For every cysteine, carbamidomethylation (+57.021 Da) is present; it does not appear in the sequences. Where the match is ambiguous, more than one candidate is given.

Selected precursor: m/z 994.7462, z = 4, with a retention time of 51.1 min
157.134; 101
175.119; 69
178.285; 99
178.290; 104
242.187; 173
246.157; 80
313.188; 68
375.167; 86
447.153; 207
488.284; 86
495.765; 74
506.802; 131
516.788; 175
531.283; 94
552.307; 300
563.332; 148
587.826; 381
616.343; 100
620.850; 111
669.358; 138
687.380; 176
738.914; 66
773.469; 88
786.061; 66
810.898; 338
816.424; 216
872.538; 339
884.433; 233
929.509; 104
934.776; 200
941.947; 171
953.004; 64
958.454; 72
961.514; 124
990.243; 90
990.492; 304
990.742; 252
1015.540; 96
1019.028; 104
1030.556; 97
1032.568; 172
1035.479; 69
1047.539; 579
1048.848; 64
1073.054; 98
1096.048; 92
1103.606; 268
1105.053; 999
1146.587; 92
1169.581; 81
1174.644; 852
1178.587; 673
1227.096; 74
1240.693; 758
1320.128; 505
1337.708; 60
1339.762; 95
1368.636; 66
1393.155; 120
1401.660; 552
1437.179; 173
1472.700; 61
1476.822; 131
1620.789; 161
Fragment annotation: 157.134 a2, 175.119 y1, 246.157 y2, 313.188 b3, 447.153 int(YN[Ammonia-loss]AD), 488.284 y4, 516.788 b9²⁺, 552.307 b10²⁺, 563.332 b5, 587.826 b11²⁺, 616.343 y5, 620.850 y11²⁺, 669.358 b12²⁺, 687.380 y6, 738.914 y13²⁺, 773.469 b7, 786.061 y21³⁺, 810.898 b15²⁺, 816.424 y7, 872.538 b8, 884.433 b16²⁺, 929.509 y8, 934.776 y25³⁺, 941.947 b17²⁺, 953.004 y17-NH3²⁺, 958.454 y26³⁺, 961.514 y17²⁺, 990.243 precursor-H2O⁴⁺, 990.492 precursor-NH3⁴⁺, 990.742 precursor-NH3⁴⁺ M+1, 1015.540 b9-NH3, 1019.028 y18²⁺, 1030.556 y9, 1032.568 b9, 1035.479 y28³⁺, 1047.539 y19²⁺, 1073.054 y20-CH4SO²⁺, 1096.048 y20-H2O²⁺, 1103.606 b10, 1105.053 y20²⁺, 1146.587 y21-CH4SO²⁺, 1169.581 y21-H2O²⁺, 1174.644 b11, 1178.587 y21²⁺, 1227.096 y22-H2O²⁺, 1240.693 y11, 1320.128 y24²⁺, 1337.708 b12, 1339.762 y12, 1368.636 b25²⁺, 1393.155 y25-NH3²⁺, 1401.660 y25²⁺, 1437.179 y26²⁺, 1472.700 y27²⁺, 1476.822 y13, 1620.789 b15
Peptide call: AIQLHPLVCAAYN[Ammonia-loss]ADFDGDQM[Oxidation]AVHVPLTLEAQLEAR
Reliability: 70%

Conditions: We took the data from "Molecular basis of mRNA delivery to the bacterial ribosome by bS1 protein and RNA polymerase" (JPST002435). Species sampled: Escherichia coli. Sample details: fraction: peptide SEC fraction 5. Protease used: trypsin. Tandem mass spectra were obtained on Orbitrap Fusion Lumos by means of HCD fragmentation.